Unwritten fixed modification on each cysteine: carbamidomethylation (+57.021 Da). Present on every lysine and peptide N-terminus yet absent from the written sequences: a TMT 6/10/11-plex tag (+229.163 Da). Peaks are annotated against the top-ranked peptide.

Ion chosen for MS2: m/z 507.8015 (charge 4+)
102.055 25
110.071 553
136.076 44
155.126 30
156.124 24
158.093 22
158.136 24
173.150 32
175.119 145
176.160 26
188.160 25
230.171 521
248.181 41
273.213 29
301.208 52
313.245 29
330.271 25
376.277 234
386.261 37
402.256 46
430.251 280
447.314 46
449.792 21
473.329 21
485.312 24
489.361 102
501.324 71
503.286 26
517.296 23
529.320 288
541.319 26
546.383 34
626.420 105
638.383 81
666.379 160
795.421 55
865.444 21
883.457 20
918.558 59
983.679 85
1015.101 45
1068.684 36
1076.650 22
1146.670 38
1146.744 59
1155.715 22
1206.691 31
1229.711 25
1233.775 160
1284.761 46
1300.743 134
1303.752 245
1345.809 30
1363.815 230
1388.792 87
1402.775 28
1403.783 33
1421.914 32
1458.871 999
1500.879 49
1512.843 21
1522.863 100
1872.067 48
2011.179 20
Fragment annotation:
376.277	y(1)
489.361	y(2)
626.420	y(3)
983.679	y(4)
1146.744	y(5)
1233.775	y(6)
301.208	b(1)
430.251	b(2)
529.320	b(3)
666.379	b(4)
795.421	b(5)
1402.775	b(8)
273.213	a(1)
402.256	a(2)
501.324	a(3)
638.383	a(4)
102.055	immonium E
110.071	immonium H
136.076	immonium Y
230.171	whole tag
1403.783	b(8) iso1
Best hit: AEVHESYKHLK
Est. probability: 0.99
Modified residues: only the fixed ones
Monoisotopic mass: 2027.1772 Da
Error: -0.2 ppm
Matched intensity: 50%
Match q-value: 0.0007
From protein: Peroxisomal acyl-coenzyme A oxidase 1 (ACOX1, Q15067)
Organism: Homo sapiens

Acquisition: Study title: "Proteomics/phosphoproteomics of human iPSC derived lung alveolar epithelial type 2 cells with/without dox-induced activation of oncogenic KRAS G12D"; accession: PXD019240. In terms of species, the sample is from Homo sapiens. Recorded for this sample: strain: iPSC line with NKX2-1 GFP and SFTPC tdTomato reporters; material: iPSC-derived alveolar epithelial type 2 cells; genotype: doxycycline-inducible KRAS G12D in AAVS1; extract: whole proteome; tmt mix: doxycycline vs vehicle. The peptides result from digestion with trypsin. Data acquired on Q Exactive HF-X. The software merged each recognised isotope cluster into one peak at charge 1.